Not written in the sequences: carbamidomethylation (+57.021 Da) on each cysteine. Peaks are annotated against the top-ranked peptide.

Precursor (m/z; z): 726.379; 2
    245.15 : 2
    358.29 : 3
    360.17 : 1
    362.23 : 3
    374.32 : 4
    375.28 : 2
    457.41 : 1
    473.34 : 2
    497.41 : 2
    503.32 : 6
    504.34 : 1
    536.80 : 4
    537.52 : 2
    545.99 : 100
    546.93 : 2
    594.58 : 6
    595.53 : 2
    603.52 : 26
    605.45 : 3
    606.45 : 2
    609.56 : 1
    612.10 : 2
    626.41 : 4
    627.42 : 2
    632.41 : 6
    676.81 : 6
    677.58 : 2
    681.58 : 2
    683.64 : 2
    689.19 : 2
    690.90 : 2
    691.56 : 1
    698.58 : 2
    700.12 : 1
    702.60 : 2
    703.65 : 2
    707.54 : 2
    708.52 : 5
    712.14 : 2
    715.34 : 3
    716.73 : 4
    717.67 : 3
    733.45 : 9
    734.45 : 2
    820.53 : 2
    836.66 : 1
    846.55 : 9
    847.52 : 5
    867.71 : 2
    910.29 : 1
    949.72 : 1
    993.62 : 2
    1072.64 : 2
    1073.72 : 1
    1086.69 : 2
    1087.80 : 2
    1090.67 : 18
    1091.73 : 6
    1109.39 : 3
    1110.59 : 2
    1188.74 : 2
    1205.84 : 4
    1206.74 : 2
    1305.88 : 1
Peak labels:
374.32 y3 +RAK
503.32 y4 +E
632.41 y5 +E
733.45 y6 +T
846.55 y7 +L
993.62 y8 +F
1090.67 y9 +P
545.99 y9^2+
603.52 y10^2+ +D
676.81 y11^2+ +F
362.23 b3 +VFD
820.53 b7
358.29 y6-H2O^2+
1188.74 y10-NH3
504.34 y4 isotope
734.45 y6 isotope
847.52 y7 isotope
1091.73 y9 isotope
Likeliest peptide: VFDPFLTEERAK (prob. 99%)
PTMs: none; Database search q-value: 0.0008; Protein match: D-3-phosphoglycerate dehydrogenase (serA, P35136); Organism: Bacillus subtilis; Residues the ladder does not order: R10-K12

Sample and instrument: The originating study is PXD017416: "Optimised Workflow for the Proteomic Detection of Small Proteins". Source organism: Bacillus subtilis subsp. subtilis str. 168. Sample conditions: strain: 168 trp+; material: cells (intracellular proteins); extract: Lys-C digest; method: LTQ Orbitrap Elite, CID. Fragmentation | CID. MS2 resolution: low (0.5 m/z tolerance).